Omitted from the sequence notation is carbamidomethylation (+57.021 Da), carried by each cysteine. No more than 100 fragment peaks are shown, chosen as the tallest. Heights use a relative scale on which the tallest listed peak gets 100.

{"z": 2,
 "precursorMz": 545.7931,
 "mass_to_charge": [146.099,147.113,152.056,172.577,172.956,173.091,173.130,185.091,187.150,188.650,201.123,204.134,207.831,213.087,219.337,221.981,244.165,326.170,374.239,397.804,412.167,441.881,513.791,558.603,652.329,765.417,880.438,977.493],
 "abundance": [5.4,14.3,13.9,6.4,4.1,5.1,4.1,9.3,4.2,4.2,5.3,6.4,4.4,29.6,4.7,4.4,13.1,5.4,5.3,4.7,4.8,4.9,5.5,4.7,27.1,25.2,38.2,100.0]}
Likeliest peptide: IPDIYDNIK
Reliability: 99%
Close rivals: n/a
Mods: none; Molecular formula: C50H79N11O16; Theoretical neutral mass: 1089.5706 Da; Bonds covered: 6 of 8; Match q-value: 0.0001; From protein: Inositol hexakisphosphate and diphosphoinositol-pentakisphosphate kinase (F46F11.1, P91309); Organism: Caenorhabditis elegans; Order taken from the database: Y5-D6, N7-I8
Ions assigned: y1 (147.11), int. PD-CO (185.09), int. PD (213.09), b3 (326.17), y3 (374.24), y5 (652.33), y6 (765.42), y7 (880.44), y8 (977.49)

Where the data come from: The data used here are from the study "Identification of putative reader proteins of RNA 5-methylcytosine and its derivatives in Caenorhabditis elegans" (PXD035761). In terms of species, the sample is from Caenorhabditis elegans. Recorded for this sample: material: whole worm lysate, RNA bait pulldown; time: gravid adult; medium: NGM plates with E. coli HB101. The proteins were cleaved with trypsin. Analysis was carried out on Q Exactive. Fragments with a clear isotope pattern were recalculated as singly charged ions.